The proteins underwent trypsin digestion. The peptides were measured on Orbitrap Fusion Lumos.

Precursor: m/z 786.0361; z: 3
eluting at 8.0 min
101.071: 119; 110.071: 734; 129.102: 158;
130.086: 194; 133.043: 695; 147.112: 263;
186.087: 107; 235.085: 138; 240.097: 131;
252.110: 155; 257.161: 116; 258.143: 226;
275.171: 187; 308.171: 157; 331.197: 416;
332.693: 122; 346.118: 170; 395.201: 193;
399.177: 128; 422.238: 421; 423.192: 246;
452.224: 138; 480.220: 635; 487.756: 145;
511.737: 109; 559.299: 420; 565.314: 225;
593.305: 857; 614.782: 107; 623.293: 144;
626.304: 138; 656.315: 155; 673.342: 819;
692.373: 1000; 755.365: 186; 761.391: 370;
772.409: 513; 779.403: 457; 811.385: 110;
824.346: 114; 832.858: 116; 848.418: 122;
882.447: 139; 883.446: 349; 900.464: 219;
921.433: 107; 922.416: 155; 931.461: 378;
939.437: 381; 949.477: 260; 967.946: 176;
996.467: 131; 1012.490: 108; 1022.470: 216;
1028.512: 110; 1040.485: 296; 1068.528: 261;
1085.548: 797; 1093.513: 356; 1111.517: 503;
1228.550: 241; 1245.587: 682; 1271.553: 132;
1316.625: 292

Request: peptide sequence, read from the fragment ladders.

A precursor at m/z 786.0361 with charge 3+ means a neutral mass of 2355.086 Da.

y series, C-terminal residue first, counted from water plus a proton (19.018):
y1 147.112: +128.094 = K
y2 275.171: +128.059 = Q
y3 422.238: +147.067 = F
y4 559.299: +137.061 = H
y5 673.342: +114.043 = N
y6 772.409: +99.067 = V
y7 900.464: +128.055 = Q
y8 1028.512: +128.048 = Q
y9 1085.548: +57.036 = G
y10 1245.587: +160.039 = C(+57.02)
y11 1316.625: +71.038 = A
Final y -> MH+: 1039.47 = a gap, left open

From the N-terminus, the b series, with one proton (1.007) as its origin:
b? 423.192: +422.185 = a gap, left open
b? 480.220: +57.028 = G
b? 593.305: +113.085 = L/I
b? 692.373: +99.068 = V
b? 779.403: +87.030 = S
b? 939.437: +160.034 = C(+57.02)
b? 1040.485: +101.048 = T
b? 1111.517: +71.032 = A
b? 1271.553: +160.036 = C(+57.02)

From these steps alone: [422.185 Da]GLVSC(cam)TAC(cam)GQQVNHFQK. L is written for L/I.

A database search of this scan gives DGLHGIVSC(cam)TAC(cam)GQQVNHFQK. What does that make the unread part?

DGLH weighs 422.191, for the gap of 422.185.
Total: 2355.085 Da calculated, 2355.086 Da from the precursor.

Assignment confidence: 99%
Ion assignments:
* 101.071 = imm. Q
* 110.071 = imm. H
* 129.102 = y1-H2O
* 130.086 = y1-NH3
* 133.043 = imm. C(cam)
* 147.112 = y1
* 186.087 = internal-GQ
* 252.110 = internal-NH
* 257.161 = y2-H2O
* 258.143 = a3
* 275.171 = y2
* 308.171 = internal-GLH
* 346.118 = internal-C(cam)GQ
* 395.201 = a4
* 399.177 = internal-NHF
* 422.238 = y3
* 423.192 = b4
* 452.224 = a5
* 480.220 = b5
* 511.737 = b10-H2O 2+
* 559.299 = y4
* 593.305 = b6
* 614.782 = y10-NH3 2+
* 623.293 = y10 2+
* 656.315 = y5-NH3
* 673.342 = y5
* 692.373 = b7
* 761.391 = b8-H2O
* 772.409 = y6
* 779.403 = b8
* 824.346 = y14-NH3 2+
* 832.858 = y14 2+
* 883.446 = y7-NH3
* 900.464 = y7
* 921.433 = b9-H2O
* 939.437 = b9
* 967.946 = b18 2+
* 1012.490 = a10
* 1022.470 = b10-H2O
* 1028.512 = y8
* 1040.485 = b10
* 1068.528 = y9-NH3
* 1085.548 = y9
* 1093.513 = b11-H2O
* 1111.517 = b11
* 1228.550 = y10-NH3
* 1245.587 = y10
* 1271.553 = b12
* 1316.625 = y11